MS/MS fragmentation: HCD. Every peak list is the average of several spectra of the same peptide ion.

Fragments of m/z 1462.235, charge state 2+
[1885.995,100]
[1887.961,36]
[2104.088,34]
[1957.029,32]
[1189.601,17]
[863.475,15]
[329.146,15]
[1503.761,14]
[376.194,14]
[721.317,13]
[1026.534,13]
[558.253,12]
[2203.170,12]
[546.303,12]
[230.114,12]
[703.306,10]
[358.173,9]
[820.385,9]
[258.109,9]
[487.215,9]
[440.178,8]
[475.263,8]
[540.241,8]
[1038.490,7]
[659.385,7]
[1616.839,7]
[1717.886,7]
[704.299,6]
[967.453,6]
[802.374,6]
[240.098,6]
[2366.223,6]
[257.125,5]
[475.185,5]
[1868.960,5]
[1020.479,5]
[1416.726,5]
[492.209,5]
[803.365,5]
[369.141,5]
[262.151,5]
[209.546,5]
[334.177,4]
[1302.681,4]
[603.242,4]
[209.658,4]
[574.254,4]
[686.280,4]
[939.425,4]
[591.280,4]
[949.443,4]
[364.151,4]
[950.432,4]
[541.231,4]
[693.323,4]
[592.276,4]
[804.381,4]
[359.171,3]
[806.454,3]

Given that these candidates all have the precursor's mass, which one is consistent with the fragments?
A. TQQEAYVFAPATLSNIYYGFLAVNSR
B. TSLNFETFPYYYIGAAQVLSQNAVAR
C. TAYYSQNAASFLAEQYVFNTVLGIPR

Option: A; peptide: TQQEAYVFAPATLSNIYYGFLAVNSR. Matched fragment ions of the b and y series: 27 for A, 0 for B and 0 for C.

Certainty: secure, 99%
Interpreted peaks: 230.114 -> b2, 240.098 -> int QE-H2O, 257.125 -> int QQ, 258.109 -> int QE, 262.151 -> y2, 329.146 -> int QEA, 334.177 -> int AYV, 358.173 -> b3, 359.171 -> y3-NH3, 364.151 -> int EAY, 376.194 -> y3, 475.263 -> y4, 487.215 -> b4, 492.209 -> int QEAY, 540.241 -> b5-H2O, 541.231 -> b5-NH3, 546.303 -> y5, 558.253 -> b5, 659.385 -> y6, 693.323 -> a6, 703.306 -> b6-H2O, 704.299 -> b6-H2O M+1, 721.317 -> b6, 802.374 -> b7-H2O, 803.365 -> b7-NH3, 804.381 -> b7-NH3 M+1, 806.454 -> y7, 820.385 -> b7, 863.475 -> y8, 949.443 -> b8-H2O, 950.432 -> b8-NH3, 967.453 -> b8, 1020.479 -> b9-H2O, 1026.534 -> y9, 1038.490 -> b9, 1189.601 -> y10, 1302.681 -> y11, 1416.726 -> y12, 1503.761 -> y13, 1616.839 -> y14, 1717.886 -> y15, 1868.960 -> y17-NH3, 1885.995 -> y17, 1957.029 -> y18, 2104.088 -> y19, 2203.170 -> y20, 2366.223 -> y21